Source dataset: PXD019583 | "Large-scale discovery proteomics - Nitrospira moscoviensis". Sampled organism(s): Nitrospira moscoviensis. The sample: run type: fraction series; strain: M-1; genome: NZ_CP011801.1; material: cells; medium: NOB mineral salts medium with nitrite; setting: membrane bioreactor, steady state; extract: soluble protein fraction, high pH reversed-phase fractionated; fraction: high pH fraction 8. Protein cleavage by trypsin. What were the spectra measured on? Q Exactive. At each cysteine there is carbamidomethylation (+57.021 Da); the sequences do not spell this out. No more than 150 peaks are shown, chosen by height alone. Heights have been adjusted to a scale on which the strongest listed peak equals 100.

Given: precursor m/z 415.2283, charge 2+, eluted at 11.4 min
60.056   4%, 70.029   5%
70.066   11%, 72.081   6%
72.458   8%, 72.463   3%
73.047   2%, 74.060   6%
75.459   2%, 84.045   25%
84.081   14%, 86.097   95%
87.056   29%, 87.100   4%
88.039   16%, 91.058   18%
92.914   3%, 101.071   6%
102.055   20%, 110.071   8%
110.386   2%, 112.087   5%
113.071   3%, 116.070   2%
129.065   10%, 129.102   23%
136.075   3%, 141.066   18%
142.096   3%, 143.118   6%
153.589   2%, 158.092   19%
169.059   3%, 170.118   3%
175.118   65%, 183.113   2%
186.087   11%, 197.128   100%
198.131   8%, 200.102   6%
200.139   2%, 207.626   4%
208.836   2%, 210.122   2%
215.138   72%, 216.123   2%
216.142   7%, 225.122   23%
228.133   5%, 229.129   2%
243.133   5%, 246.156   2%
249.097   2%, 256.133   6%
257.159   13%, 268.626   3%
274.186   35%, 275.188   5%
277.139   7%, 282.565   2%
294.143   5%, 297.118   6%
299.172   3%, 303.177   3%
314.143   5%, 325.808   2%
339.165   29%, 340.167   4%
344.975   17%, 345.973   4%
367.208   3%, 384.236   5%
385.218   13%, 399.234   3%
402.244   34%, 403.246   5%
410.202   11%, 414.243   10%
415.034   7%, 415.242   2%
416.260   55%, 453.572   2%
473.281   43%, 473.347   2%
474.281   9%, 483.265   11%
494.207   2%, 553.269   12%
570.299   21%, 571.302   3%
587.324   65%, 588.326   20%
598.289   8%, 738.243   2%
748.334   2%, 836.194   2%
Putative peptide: ELNAQVR - very high, 99%
Modifications: none; Elemental formula: C34H60N12O12; Calculated monoisotopic mass: 828.4454 Da; Error: -4.0 ppm; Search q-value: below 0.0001; Protein's organism: Nitrospira moscoviensis
Matched peaks:
| m/z | ion |
|---|---|
| 175.118 | y1 |
| 274.186 | y2 |
| 402.244 | y3 |
| 473.281 | y4 |
| 587.324 | y5 |
| 243.133 | b2 |
| 158.092 | y1-NH3 |
| 257.159 | y2-NH3 |
| 384.236 | y3-H2O |
| 385.218 | y3-NH3 |
| 570.299 | y5-NH3 |
| 225.122 | b2-H2O |
| 339.165 | b3-H2O |
| 410.202 | b4-H2O |
| 102.055 | a1 |
| 215.138 | a2 |
| 186.087 | internal NA |
| 200.102 | internal AQ |
| 200.139 | internal LN-CO |
| 228.133 | internal LN |
| 299.172 | internal LNA |
| 314.143 | internal NAQ |
| 72.081 | imm. V |
| 84.045 | imm. E-H2O |
| 86.097 | imm. L/I |
| 87.056 | imm. N |
| 101.071 | imm. Q |
| 112.087 | imm. R-NH3 |
| 87.100 | imm. L/I M+1 |
| 216.142 | a2 M+1 |
| 275.188 | y2 M+1 |
| 340.167 | b3-H2O M+1 |
| 403.246 | y3 M+1 |
| 474.281 | y4 M+1 |
| 571.302 | y5-NH3 M+1 |
| 588.326 | y5 M+1 |